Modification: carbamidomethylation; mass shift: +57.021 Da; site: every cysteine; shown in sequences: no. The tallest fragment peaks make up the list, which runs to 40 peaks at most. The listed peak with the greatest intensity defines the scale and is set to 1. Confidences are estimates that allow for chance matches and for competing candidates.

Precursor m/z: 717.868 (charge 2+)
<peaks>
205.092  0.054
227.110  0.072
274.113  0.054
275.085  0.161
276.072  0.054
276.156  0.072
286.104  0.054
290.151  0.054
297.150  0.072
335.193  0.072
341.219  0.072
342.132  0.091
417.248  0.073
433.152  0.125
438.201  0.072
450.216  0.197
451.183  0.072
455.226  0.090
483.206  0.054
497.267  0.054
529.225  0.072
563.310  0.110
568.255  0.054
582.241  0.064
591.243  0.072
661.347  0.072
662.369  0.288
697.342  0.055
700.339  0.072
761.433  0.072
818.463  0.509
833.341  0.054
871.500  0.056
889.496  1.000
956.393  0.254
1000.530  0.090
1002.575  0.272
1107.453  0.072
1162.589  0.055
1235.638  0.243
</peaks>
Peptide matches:
- GTNCIAGVVIDSTK (confidence 0.99)
Bond coverage: 8 of 13; Observed mass: 1433.721 Da; Residues whose order the peaks leave open: G1-C4, S12-K14
Fragment annotation:
889.496,y9
818.463,y8
662.369,y6
1002.575,y10
450.216,y4
433.152,b4
563.310,y5
341.219,internal IAGV
335.193,y3
761.433,y7
871.500,y9-H2O

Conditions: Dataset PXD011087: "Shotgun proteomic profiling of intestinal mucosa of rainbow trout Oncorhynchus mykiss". The sample material stems from Oncorhynchus mykiss. Experimental condition: material: posterior intestinal mucosa; treatment: mock exposure (sterile tryptic soya broth); time: 3 days post exposure; extract: FASP tryptic digest. The proteins underwent trypsin digestion. The instrument was TripleTOF 5600.